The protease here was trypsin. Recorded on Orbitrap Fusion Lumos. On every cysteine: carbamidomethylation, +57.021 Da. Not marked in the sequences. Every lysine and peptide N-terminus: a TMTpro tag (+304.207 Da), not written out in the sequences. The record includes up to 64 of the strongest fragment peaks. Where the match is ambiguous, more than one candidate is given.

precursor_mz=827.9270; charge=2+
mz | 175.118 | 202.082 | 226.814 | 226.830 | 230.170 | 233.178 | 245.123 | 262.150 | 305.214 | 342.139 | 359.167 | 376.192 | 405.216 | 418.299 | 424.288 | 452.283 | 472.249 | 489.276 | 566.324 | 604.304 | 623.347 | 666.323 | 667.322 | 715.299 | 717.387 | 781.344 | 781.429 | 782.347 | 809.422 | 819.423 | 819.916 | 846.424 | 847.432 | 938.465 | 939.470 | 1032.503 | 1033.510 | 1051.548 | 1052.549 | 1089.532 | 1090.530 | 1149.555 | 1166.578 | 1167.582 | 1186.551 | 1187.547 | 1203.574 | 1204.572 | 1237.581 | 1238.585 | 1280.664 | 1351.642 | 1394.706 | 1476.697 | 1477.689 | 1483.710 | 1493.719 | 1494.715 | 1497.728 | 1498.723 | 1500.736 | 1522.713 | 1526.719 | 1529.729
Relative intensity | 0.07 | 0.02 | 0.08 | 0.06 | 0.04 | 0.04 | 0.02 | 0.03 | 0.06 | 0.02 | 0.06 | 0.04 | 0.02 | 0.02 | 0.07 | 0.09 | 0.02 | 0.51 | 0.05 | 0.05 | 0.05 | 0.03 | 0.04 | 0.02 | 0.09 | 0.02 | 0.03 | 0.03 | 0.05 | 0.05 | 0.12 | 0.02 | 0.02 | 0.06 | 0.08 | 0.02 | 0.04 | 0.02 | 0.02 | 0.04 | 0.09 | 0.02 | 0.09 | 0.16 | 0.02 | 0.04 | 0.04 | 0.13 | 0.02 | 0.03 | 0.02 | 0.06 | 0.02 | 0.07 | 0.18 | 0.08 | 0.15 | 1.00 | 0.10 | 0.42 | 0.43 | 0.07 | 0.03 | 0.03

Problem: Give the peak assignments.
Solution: y1 +R (175.118), y2 +S (262.150), y3 +N (376.192), y4 +I (489.276), y5 +D (604.304), y6 +L (717.387), y7 +E (846.424), y8 +W (1032.503), y9 +G (1089.532), y10 +N (1203.574), b1 +F (452.283), b2 +N (566.324), b3 +G (623.347), b4 +W (809.422), b5 +E (938.465), b6 +L (1051.548), b7 +D (1166.578), y2-NH3 (245.123), y3-NH3 (359.167), y4-NH3 (472.249), y10-NH3 (1186.551), b7-NH3 (1149.555), a1 (424.288), a4 (781.429), tag ion (305.214), y7+i (847.432)

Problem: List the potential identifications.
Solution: {"FNGWELDINSR": "near certain, 99%"}

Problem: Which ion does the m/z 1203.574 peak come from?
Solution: m/z 1203.574 is labelled y10, which refers to the last 10 residues (NGWELDINSR), charge 1+.

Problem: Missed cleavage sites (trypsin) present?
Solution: No site was missed.